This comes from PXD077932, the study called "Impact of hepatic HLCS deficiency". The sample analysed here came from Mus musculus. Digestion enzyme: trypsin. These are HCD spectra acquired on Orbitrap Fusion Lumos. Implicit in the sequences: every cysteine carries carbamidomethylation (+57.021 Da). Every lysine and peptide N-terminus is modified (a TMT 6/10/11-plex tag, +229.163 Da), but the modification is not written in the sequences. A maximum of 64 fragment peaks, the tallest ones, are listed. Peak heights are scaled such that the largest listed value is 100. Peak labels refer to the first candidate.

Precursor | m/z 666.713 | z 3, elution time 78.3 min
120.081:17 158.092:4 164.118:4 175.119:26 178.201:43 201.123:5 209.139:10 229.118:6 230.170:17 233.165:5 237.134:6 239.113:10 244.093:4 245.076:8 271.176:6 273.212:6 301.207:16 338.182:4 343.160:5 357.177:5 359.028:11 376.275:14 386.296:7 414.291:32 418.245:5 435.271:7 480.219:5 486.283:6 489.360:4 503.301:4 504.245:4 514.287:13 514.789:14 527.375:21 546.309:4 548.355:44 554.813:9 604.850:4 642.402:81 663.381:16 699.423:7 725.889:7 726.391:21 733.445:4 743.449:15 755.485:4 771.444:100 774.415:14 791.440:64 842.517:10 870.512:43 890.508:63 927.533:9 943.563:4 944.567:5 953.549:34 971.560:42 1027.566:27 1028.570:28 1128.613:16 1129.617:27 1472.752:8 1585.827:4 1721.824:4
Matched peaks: y1 +R 175.119 | y3 +FL 435.271 | y4 +L 548.355 | y5 +D 663.381 | y6 +Q 791.440 | y7 +V 890.508 | y8 +H 1027.566 | y8++ 514.287 | y9 +T 1128.613 | b1 +A 301.207 | b2 +I 414.291 | b3 +L 527.375 | b4 +D 642.402 | b5 +E 771.444 | b6 +V 870.512 | b7 +T 971.560 | b8++ +H 554.813 | b11++ +VQD 725.889 | y1-NH3 158.092 | y2-NH3 271.176 | y3-NH3 418.245 | y6-NH3 774.415 | b7-H2O 953.549 | a1 273.212 | a2 386.296 | a5 743.449 | a6 842.517 | a7 943.563 | internal-VT 201.123 | internal-HV-CO 209.139 | internal-LD 229.118 | internal-HV 237.134 | internal-TH 239.113 | internal-QD 244.093 | internal-DE 245.076 | internal-VTH 338.182 | internal-VQD 343.160 | internal-QDL 357.177 | internal-HVQD 480.219 | internal-QDLF 504.245 | imm(F) 120.081 | tag ion 230.170 | y8++ isotope 514.789 | a7 isotope 944.567 | y8 isotope 1028.570
Candidate: AILDEVTHVQDLFLR, probability 99%
Mods: only the fixed ones
Molecular formula: C88[13C]4H149N22[15N]O26
Intensity explained: 83%
Protein match: E3 ubiquitin-protein ligase RNF213 (Rnf213, E9Q555)
Position in protein: 2681-2695
Taxon: Mus musculus
Neutral mass: 1997.117 Da
Residues whose order the peaks leave open: F13-L14